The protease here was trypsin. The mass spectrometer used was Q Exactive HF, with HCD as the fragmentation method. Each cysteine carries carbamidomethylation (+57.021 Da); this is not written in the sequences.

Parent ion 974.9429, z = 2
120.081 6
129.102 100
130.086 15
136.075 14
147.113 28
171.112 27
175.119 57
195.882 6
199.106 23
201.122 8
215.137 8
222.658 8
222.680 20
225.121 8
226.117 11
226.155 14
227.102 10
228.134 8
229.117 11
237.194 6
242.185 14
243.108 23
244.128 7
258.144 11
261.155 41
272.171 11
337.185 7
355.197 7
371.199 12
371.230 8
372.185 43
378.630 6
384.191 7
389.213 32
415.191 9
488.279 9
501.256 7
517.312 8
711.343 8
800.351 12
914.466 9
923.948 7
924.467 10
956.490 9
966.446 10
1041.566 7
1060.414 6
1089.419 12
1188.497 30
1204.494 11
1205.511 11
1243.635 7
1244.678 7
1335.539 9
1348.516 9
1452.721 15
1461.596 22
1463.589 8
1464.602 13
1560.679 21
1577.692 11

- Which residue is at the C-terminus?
  Lysine (K)

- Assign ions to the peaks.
  y1 +K at 147.11, y2 +N at 261.16, y3 +Q at 389.21, y4 +V at 488.28, b2 +KP at 226.16, b3 +E at 355.20, b7 at 800.35, b9 +CE at 1089.42, b10 +V at 1188.50, b11 +C at 1348.52, b12 +L at 1461.60, b13 +V at 1560.68, y1-H2O at 129.10, y1-NH3 at 130.09, y2-NH3 at 244.13, y3-NH3 at 372.19, b3-H2O at 337.19, prec-NH3²⁺ at 966.45

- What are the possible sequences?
  KPEGSWDCEVCLVQNK
Match probability: 0.99
Lower-ranked matches: nothing close

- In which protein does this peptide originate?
  Nuclear pore complex protein Nup153 (Nup153, E9Q3G8), residues 841 to 856.

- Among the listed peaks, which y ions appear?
  y1, y2, y3 and y4.

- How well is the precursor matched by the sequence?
  Calc. m/z 974.9482, error -5.5 ppm.

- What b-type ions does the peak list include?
  b2, b3, b7, b9, b10, b11, b12 and b13.